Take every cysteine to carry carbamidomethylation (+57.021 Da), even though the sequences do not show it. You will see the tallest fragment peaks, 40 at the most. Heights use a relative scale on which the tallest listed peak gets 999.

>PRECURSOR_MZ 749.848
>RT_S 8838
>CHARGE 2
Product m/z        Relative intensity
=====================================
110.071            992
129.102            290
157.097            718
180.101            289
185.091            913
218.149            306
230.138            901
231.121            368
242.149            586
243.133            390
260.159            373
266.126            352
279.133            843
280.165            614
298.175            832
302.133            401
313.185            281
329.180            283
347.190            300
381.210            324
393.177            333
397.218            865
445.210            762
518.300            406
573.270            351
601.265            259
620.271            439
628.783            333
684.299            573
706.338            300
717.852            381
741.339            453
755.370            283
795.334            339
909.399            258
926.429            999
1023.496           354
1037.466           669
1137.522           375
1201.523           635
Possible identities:
#1 SPIM(+15.99)QGNTEQHQL (prob. 0.99)
PTMs: oxidation on M4; Theoretical neutral mass: 1497.6882 Da; Share of listed intensity explained: 69%; Cleavages seen: 9 of 12; Taxon: Homo sapiens; Order not fixed by the main ion series: G6-N7, T8-Q10
Peak assignments:
immonium H	110.07
a2	157.10
b2	185.09
y2-H2O	242.15
y2-NH3	243.13
y2	260.16
int(QH)	266.13
b3-H2O	280.17
b3	298.18
b4-CH4SO	381.21
y3	397.22
b4	445.21
b5	573.27
y10(2+)	601.27
b11(2+)	620.27
b12(2+)	684.30
y12(2+)	706.34
precursor-CH4SO(2+)	717.85
precursor-NH3(2+)	741.34
y6	755.37
y8-NH3	909.40
y8	926.43
y9-NH3	1037.47
y10-CH4SO	1137.52
y10	1201.52

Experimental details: The sample was taken from Homo sapiens. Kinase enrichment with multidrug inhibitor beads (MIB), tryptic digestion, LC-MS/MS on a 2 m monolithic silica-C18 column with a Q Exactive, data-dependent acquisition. Sample conditions: extract: multidrug inhibitor bead kinase enrichment; method: 2 m monolithic silica-C18 column, Q Exactive. The peptide ions were fragmented by HCD.